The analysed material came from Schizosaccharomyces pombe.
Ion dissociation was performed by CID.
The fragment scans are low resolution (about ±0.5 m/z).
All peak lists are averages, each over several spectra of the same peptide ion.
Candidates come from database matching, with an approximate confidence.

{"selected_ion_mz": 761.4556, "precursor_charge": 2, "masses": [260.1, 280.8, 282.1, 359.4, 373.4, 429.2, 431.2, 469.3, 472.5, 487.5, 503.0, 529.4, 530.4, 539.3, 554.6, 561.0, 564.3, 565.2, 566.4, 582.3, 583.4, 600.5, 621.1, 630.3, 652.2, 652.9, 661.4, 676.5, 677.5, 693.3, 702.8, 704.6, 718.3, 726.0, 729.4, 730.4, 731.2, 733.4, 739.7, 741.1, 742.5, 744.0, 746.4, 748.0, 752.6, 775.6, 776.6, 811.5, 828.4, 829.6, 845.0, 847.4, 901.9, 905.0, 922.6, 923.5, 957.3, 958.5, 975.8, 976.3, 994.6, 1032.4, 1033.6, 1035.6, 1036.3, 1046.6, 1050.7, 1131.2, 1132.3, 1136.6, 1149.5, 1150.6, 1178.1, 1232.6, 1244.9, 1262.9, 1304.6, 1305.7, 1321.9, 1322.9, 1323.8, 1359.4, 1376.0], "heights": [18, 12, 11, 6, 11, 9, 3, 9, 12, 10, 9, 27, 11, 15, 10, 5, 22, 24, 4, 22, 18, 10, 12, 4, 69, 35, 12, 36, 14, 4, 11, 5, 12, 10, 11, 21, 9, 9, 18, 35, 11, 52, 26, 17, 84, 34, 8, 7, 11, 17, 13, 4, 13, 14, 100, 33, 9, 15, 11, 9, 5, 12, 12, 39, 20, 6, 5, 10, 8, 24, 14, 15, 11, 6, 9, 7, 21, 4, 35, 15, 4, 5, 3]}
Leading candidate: TVANTLFVFGVILK
Reliability: 99%
Modified residues: none | Theoretical neutral mass: 1520.8967 Da | Share of listed intensity explained: 46% | Source protein: SAGA complex/NuA4 acetyltransferase complex subunit Tra1 (tra1, Q9HFE8) | Position in protein: 2035-2048 | Taxon: Schizosaccharomyces pombe | Stretches of unproven order: T1-V2, A3-N4
Fragment matches:
260.1  y2
373.4  y3
469.3  b5-H2O
472.5  y4
487.5  b5
529.4  y5
530.4  y5 M+1
582.3  b6-H2O
600.5  b6
661.4  y12^2
676.5  y6
677.5  y6 M+1
729.4  b7-H2O
730.4  b7-NH3
752.6  prec-H2O^2
775.6  y7
776.6  y7 M+1
828.4  b8-H2O
922.6  y8
923.5  y8 M+1
1035.6  y9
1050.7  b10
1136.6  y10
1149.5  b11
1232.6  y11-H2O
1262.9  b12
1321.9  y12
1322.9  y12 M+1
1376.0  b13